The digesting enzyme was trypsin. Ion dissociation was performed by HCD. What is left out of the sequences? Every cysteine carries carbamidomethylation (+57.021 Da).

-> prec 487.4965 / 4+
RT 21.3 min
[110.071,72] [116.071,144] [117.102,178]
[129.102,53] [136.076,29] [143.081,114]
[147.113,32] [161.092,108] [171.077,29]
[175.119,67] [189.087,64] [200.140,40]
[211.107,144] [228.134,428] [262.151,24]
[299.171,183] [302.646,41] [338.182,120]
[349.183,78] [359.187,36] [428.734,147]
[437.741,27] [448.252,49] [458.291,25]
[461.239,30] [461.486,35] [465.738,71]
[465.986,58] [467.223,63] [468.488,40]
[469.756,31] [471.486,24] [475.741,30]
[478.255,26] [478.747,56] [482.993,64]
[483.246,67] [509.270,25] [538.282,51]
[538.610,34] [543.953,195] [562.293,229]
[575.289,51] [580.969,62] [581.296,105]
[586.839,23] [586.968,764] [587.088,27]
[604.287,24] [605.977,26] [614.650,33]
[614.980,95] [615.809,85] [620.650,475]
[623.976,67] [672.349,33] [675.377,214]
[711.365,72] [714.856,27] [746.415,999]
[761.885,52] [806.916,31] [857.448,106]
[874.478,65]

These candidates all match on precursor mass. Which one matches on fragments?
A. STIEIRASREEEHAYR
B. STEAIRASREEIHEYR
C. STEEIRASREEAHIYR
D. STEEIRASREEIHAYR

B fits best. Totals of matched b and y ions: 5 for A, 12 for B, 6 for C and 6 for D.

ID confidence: 0.99
Identified fragments: 175.119 = y1, 338.182 = y2, 467.223 = y3, 604.287 = y4, 302.646 = y4++, 359.187 = y5++, 543.953 = y13+++, 586.968 = y14+++, 620.650 = y15+++, 465.738 = y15++++, 189.087 = b2, 615.809 = b11++, 672.349 = b12++, 714.856 = y11-NH3++, 806.916 = y13-NH3++, 171.077 = b2-H2O, 478.255 = b9-NH3++, 161.092 = a2, 482.993 = parent-H2O++++, 483.246 = parent-NH3++++, 110.071 = H immonium, 136.076 = Y immonium, 465.986 = y15++++ M+1
Probably co-isolated: VQAINVSSR/2 at m/z 487.27, with 228.134 = b2, 262.151 = y2, 299.171 = b3, 349.183 = y3, 448.252 = y4, 562.293 = y5, 675.377 = y6, 746.415 = y7, 874.478 = y8